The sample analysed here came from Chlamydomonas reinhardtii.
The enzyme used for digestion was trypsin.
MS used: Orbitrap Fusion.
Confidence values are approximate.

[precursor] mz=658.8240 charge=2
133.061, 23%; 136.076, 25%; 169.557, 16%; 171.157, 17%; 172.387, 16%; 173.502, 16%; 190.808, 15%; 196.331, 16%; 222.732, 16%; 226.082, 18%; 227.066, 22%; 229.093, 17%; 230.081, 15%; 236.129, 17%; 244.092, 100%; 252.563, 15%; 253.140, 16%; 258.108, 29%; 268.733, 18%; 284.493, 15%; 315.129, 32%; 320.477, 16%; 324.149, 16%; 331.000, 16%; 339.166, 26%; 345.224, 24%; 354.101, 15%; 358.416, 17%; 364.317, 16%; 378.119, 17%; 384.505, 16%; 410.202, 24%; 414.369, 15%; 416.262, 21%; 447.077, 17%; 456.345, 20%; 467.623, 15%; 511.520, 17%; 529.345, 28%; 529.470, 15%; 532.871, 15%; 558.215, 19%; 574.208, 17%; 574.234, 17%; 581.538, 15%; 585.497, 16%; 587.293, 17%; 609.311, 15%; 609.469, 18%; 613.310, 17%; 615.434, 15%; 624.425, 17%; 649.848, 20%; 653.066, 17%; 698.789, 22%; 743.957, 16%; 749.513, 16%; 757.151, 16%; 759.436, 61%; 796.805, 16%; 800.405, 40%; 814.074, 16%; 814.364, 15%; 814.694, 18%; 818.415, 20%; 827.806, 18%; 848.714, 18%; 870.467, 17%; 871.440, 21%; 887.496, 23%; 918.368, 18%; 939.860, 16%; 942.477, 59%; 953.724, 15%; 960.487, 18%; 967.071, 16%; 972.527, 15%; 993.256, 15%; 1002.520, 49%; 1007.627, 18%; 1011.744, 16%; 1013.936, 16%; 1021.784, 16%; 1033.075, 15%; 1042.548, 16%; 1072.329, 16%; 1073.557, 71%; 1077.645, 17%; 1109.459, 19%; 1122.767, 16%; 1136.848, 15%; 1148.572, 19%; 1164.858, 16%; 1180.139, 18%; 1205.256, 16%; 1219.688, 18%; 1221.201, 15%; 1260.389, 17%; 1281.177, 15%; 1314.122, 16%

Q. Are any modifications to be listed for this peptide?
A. No modifications to list.

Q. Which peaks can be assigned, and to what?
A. y3 = 345.224; y4 = 416.262; y5 = 529.345; y7 = 759.436; y8 = 887.496; y9 = 1002.520; y10 = 1073.557; b2 = 244.092; b3 = 315.129; b5 = 558.215; y8-17 = 870.467; b2-18 = 226.082; b2-17 = 227.066

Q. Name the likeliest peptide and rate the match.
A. DQADQTELAAVR, near certain

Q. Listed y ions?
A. y3, y4, y5, y7, y8, y9 and y10.

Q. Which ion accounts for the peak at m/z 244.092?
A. m/z: 244.092 | Ion: b2 | Description: the first 2 residues (DQ), charge 1+

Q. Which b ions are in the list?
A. b2, b3 and b5.

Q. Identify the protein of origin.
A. Uncharacterized protein (CHLRE_09g393800v5, A0A2K3DDB0), residues 111 to 122.